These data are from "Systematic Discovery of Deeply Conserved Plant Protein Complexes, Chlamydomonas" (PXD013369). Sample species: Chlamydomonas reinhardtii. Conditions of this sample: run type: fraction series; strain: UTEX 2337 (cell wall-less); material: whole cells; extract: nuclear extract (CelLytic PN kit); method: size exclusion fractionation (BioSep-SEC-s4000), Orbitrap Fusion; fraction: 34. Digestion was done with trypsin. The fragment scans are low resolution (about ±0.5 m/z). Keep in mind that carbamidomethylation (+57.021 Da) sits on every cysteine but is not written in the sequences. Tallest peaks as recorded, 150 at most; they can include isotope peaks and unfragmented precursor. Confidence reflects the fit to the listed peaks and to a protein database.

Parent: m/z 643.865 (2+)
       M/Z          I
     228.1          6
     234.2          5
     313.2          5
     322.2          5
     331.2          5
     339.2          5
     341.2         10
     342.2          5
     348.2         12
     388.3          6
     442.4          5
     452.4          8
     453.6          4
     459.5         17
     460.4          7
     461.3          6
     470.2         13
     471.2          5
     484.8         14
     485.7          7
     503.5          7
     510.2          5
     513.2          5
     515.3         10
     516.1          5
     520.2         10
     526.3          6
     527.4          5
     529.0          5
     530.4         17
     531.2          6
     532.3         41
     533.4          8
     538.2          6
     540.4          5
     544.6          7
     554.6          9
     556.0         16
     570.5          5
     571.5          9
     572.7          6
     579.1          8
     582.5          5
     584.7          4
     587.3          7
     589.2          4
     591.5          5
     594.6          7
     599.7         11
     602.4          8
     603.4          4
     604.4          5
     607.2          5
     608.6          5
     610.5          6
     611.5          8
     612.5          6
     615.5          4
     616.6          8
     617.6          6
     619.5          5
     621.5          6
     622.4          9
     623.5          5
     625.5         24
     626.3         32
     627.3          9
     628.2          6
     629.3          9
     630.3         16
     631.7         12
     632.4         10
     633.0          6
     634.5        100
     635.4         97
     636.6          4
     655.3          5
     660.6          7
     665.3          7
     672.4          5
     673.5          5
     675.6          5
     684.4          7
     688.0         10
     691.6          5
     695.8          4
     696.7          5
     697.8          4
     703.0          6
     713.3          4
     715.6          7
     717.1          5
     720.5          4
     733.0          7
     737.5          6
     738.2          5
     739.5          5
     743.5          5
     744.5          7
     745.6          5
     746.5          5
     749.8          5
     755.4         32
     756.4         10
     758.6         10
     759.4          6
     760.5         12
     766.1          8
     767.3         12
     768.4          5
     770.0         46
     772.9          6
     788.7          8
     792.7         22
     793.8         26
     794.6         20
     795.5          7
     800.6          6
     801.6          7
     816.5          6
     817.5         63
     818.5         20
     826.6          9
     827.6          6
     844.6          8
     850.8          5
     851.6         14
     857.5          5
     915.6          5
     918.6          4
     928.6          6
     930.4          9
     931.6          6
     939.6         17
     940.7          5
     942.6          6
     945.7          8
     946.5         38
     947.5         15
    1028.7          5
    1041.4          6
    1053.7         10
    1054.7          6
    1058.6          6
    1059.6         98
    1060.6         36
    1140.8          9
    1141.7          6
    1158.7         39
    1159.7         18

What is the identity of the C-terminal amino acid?
Lysine, written K.

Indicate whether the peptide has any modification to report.
No.

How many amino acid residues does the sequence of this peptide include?
Peptide length = 12 residues.

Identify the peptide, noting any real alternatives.
KVLEGLDALNSK (confidence 0.99)

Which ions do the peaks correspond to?
234.2: y2; 331.2: y3-NH3; 341.2: b3; 348.2: y3; 442.4: a4; 452.4: b4-H2O; 470.2: b4; 471.2: b4 M+1; 510.2: b5-NH3; 530.4: y10^2; 532.3: y5; 533.4: y5 M+1; 622.4: b6-H2O; 630.3: y6-NH3; 634.5: precursor-H2O^2; 737.5: b7-H2O; 755.4: b7; 756.4: b7 M+1; 760.5: y7; 817.5: y8; 818.5: y8 M+1; 826.6: b8; 939.6: b9; 940.7: b9 M+1; 946.5: y9; 947.5: y9 M+1; 1053.7: b10; 1054.7: b10 M+1; 1059.6: y10; 1060.6: y10 M+1; 1140.8: b11; 1158.7: y11; 1159.7: y11 M+1

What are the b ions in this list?
b3, b4, b7, b8, b9, b10 and b11.

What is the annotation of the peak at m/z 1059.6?
The peak at m/z 1059.6 belongs to y10, i.e. the last 10 residues (LEGLDALNSK), charge 1+.

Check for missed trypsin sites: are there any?
After K1; 1 in total.

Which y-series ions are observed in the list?
y2, y3, y5, y7, y8, y9, y10 and y11.